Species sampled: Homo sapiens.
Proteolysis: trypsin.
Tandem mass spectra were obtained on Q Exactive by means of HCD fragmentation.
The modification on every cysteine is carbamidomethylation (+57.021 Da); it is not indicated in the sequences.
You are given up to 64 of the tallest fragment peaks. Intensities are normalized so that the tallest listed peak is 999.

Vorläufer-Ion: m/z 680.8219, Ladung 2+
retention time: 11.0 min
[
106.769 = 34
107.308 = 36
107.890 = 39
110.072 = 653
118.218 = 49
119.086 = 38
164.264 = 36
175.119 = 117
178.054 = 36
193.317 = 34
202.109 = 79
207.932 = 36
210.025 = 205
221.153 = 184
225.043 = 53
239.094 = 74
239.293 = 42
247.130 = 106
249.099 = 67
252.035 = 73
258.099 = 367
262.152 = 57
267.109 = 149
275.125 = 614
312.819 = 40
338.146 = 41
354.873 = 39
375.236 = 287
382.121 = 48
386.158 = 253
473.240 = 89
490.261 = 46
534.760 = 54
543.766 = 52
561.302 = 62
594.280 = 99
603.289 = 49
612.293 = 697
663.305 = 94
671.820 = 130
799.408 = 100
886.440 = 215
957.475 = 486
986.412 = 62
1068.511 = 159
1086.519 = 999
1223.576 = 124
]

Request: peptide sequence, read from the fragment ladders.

Neutral mass 1359.629 Da (precursor m/z 680.8219, 2+).

y series read C-terminus first; origin at water plus a proton (19.018):
y1 175.119: +156.101 = R
y2 262.152: +87.033 = S
y3 375.236: +113.084 = L/I
y4 490.261: +115.025 = D
y5 561.302: +71.041 = A
y7 799.408: +238.106 = a gap (could be H + T, in either order)
y8 886.440: +87.032 = S
y9 957.475: +71.035 = A
y10 1086.519: +129.044 = E
y11 1223.576: +137.057 = H
Subtract the last y ion from the whole peptide (MH+): 137.06 = H

From the N-terminus, the b series, with one proton (1.007) as its origin:
b2 275.125: +274.118 = a mass that would fit H + H
b? 986.412: +711.287 = residues not identified by this step
What remains between the final b ion and the whole peptide (MH+, less water)? 356.21 = residues not identified by this step

Putting the steps together: HHEAS(238.106 Da)ADLSR. This is not a full sequence. Leu and Ile weigh the same, so both are written L.

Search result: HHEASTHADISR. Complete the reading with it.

The gap of 238.106 is TH, calculated 238.107.
The whole peptide comes to 1359.628 Da, against 1359.629 measured.

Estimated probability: 99%
Fragment matches: 110.072 is immonium H, 175.119 is y1+, 247.130 is a2+, 249.099 is internal-HE-H2O, 262.152 is y2+, 267.109 is internal-HE, 275.125 is b2+, 338.146 is internal-HEA, 375.236 is y3+, 386.158 is b3-H2O+, 473.240 is y4-NH3+, 490.261 is y4+, 534.760 is y10-H2O++, 543.766 is y10++, 561.302 is y5+, 603.289 is y11-H2O++, 612.293 is y11++, 671.820 is prec-H2O++, 799.408 is y7+, 886.440 is y8+, 957.475 is y9+, 986.412 is b9+, 1068.511 is y10-H2O+, 1086.519 is y10+, 1223.576 is y11+